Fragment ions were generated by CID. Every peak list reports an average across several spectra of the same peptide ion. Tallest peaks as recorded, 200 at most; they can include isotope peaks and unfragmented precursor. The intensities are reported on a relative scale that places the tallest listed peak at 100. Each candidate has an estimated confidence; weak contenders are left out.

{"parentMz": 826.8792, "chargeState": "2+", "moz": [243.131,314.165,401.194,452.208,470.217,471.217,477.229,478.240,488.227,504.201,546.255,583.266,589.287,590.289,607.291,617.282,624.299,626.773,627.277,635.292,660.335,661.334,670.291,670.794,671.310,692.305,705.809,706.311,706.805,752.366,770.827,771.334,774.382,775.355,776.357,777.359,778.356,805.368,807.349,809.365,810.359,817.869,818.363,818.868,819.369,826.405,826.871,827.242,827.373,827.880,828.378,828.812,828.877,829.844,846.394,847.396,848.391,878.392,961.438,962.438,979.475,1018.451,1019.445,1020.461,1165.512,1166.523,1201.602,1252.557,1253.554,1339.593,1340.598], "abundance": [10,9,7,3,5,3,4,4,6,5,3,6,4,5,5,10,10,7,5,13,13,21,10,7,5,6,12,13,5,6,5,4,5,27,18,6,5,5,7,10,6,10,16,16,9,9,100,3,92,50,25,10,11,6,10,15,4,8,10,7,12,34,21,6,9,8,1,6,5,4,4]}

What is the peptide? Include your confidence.
LEASSFGN(deam)ADGGNLGSR
Confidence: 99%

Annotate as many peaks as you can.
243.131 b2; 314.165 b3; 401.194 b4; 470.217 b5-18; 471.217 b5-18 iso1; 488.227 b5; 583.266 y12^2; 617.282 b6-18; 626.773 y13^2; 627.277 y13^2 iso1; 635.292 b6; 660.335 y7; 670.291 y14^2; 670.794 y14^2 iso1; 692.305 b7; 705.809 y15^2; 706.311 y15^2 iso1; 706.805 y15^2 iso2; 775.355 y8; 776.357 y8 iso1; 777.359 y8 iso2; 778.356 y8 iso3; 807.349 b8; 817.869 precursor-18^2; 818.363 precursor-17^2; 818.868 precursor-17^2 iso1; 819.369 precursor-17^2 iso2; 826.871 precursor^2; 827.373 precursor^2 iso1; 827.880 precursor^2 iso2; 828.378 precursor^2 iso3; 846.394 y9; 878.392 b9; 961.438 y10; 962.438 y10 iso1; 1018.451 y11; 1019.445 y11 iso1; 1020.461 y11 iso2; 1165.512 y12; 1166.523 y12 iso1; 1252.557 y13; 1253.554 y13 iso1; 1339.593 y14; 1340.598 y14 iso1

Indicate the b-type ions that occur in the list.
b2, b3, b4, b5, b6, b7, b8 and b9.